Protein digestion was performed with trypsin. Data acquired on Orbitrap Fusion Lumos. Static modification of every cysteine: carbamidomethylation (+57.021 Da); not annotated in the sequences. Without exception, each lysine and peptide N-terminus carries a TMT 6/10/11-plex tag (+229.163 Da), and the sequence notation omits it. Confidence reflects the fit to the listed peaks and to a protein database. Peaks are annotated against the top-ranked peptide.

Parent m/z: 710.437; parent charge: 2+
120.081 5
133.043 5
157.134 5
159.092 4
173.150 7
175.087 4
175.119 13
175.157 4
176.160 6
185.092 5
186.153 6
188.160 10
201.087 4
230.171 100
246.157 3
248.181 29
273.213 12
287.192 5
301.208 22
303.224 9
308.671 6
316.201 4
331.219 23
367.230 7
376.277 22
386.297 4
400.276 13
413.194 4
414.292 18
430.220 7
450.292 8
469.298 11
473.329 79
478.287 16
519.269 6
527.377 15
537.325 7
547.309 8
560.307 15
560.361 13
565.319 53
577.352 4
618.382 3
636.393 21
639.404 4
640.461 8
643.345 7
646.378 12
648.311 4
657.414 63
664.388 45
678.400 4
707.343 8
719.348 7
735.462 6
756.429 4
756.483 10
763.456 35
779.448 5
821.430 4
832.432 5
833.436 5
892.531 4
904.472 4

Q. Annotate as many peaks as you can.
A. imm F 120.081 | int. PS 185.092 | whole tag 230.171 | a1 303.224 | b1 331.219 | y1 376.277 | a2 450.292 | y2 473.329 | b2 478.287 | a3 537.325 | b3-H2O 547.309 | y3 560.361 | b3 565.319 | a4 636.393 | y4-H2O 639.404 | b4-H2O 646.378 | y4 657.414 | b4 664.388 | a5 735.462 | y5 756.483 | b5 763.456

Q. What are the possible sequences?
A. TFSVVPSPK
Match probability: 0.99

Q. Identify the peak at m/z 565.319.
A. The m/z 565.319 peak is b3, meaning the first 3 residues (TFS), charge 1+.

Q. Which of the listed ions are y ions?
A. y1, y2, y3, y4 and y5.

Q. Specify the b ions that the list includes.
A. b1, b2, b3, b4 and b5.

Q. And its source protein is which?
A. Tubulin beta-3 chain (Tubb3, Q9ERD7), residues 166 to 174; it is shared, with other genes numbering 3.